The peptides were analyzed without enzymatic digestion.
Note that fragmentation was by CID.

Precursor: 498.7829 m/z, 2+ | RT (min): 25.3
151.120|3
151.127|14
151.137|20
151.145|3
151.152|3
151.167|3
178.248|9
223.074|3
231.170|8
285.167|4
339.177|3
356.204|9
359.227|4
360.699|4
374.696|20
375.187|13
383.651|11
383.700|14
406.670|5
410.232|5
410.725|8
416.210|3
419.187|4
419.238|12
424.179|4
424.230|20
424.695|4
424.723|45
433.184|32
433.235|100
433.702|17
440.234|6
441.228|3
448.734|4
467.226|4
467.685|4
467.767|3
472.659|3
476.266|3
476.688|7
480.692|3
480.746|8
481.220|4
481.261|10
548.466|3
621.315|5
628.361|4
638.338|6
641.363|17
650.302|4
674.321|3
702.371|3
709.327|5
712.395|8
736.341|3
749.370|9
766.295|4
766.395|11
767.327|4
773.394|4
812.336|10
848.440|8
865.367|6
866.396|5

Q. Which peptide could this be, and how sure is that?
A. QRAPGQQVL
How sure: firm
Alternative assignments: none

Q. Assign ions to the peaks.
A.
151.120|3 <none>
151.127|14 <none>
151.137|20 <none>
151.145|3 <none>
151.152|3 <none>
151.167|3 <none>
178.248|9 <none>
223.074|3 <none>
231.170|8 <y2>
285.167|4 <b2>
339.177|3 <b3-17>
356.204|9 <b3>
359.227|4 <y3>
360.699|4 <none>
374.696|20 <b7-18^2+>
375.187|13 <b7-17^2+>
383.651|11 <none>
383.700|14 <b7^2+>
406.670|5 <none>
410.232|5 <none>
410.725|8 <none>
416.210|3 <none>
419.187|4 <none>
419.238|12 <none>
424.179|4 <none>
424.230|20 <b8-18^2+>
424.695|4 <none>
424.723|45 <b8-17^2+>
433.184|32 <none>
433.235|100 <b8^2+>
433.702|17 <none>
440.234|6 <none>
441.228|3 <none>
448.734|4 <none>
467.226|4 <none>
467.685|4 <none>
467.767|3 <none>
472.659|3 <none>
476.266|3 <none>
476.688|7 <none>
480.692|3 <none>
480.746|8 <none>
481.220|4 <none>
481.261|10 <none>
548.466|3 <none>
621.315|5 <b6-17>
628.361|4 <none>
638.338|6 <b6>
641.363|17 <y6>
650.302|4 <none>
674.321|3 <none>
702.371|3 <none>
709.327|5 <none>
712.395|8 <y7>
736.341|3 <none>
749.370|9 <b7-17>
766.295|4 <none>
766.395|11 <b7>
767.327|4 <none>
773.394|4 <none>
812.336|10 <none>
848.440|8 <b8-17>
865.367|6 <none>
866.396|5 <none>